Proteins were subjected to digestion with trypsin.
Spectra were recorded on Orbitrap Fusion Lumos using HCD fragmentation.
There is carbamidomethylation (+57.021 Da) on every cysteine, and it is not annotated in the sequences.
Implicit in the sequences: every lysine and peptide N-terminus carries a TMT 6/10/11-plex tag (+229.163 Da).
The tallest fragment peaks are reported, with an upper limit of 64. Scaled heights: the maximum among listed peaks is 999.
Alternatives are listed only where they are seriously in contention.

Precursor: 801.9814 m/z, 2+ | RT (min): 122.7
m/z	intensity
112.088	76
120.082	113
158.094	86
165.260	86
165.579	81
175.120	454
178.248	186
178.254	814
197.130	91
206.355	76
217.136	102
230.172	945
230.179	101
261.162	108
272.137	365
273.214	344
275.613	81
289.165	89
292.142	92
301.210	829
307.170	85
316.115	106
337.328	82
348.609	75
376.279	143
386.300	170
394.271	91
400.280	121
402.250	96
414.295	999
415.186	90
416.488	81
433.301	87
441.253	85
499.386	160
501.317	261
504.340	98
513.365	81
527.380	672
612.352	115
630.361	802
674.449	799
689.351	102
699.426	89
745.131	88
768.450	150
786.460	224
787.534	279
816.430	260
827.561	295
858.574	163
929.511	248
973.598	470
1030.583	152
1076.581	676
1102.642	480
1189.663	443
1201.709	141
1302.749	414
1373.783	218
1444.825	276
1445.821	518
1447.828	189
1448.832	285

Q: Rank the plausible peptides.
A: {"ALIFIADEVINR": "confident, 99%"}

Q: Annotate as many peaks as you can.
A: imm(R-NH3) at 112.088; imm(F) at 120.082; y1-NH3 at 158.094; y1 at 175.120; cleaved tag at 230.172; int IF at 261.162; y2-NH3 at 272.137; a1 at 273.214; y2 at 289.165; b1 at 301.210; int ADE at 316.115; a2 at 386.300; y3 at 402.250; b2 at 414.295; int ADEV at 415.186; a3 at 499.386; y4 at 501.317; b3 at 527.380; y5-H2O at 612.352; y5 at 630.361; b4 at 674.449; b5 at 787.534; y7 at 816.430; b6 at 858.574; y8 at 929.511; b7 at 973.598; y9 at 1076.581; b8 at 1102.642; y10 at 1189.663; b9 at 1201.709; y11 at 1302.749